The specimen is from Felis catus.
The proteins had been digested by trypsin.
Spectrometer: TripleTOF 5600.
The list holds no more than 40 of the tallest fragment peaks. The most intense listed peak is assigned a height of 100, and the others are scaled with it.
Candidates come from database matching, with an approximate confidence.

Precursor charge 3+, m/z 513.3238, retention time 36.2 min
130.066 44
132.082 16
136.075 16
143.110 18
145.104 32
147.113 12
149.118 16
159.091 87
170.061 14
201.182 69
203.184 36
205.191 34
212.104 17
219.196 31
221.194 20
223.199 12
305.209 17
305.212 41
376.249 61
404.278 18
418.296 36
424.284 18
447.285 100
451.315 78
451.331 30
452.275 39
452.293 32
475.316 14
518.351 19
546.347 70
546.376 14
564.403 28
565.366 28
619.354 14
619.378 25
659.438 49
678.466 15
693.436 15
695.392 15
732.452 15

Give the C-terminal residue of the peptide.
The residue is lysine (K).

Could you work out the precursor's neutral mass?
That works out to 1536.950 Da: (m/z − 1.00728) × 3.

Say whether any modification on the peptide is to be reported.
Yes, it is modified: an iTRAQ 8-plex tag on the N-terminus and an iTRAQ 8-plex tag on K8.

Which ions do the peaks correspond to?
imm(W) = 159.091 | whole tag = 305.212 | b1 = 376.249 | b2 = 447.285 | y1 = 451.315 | a3 = 518.351 | b3 = 546.347 | y2 = 564.403 | b4 = 659.438 | y3 = 693.436

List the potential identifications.
[iTRAQ8plex]-AAVLWELK[iTRAQ8plex]
Certainty: 99%

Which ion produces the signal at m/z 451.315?
At m/z 451.315 the ion is y1, which denotes the last residue (K), charge 1+.

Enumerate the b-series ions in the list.
b1, b2, b3 and b4.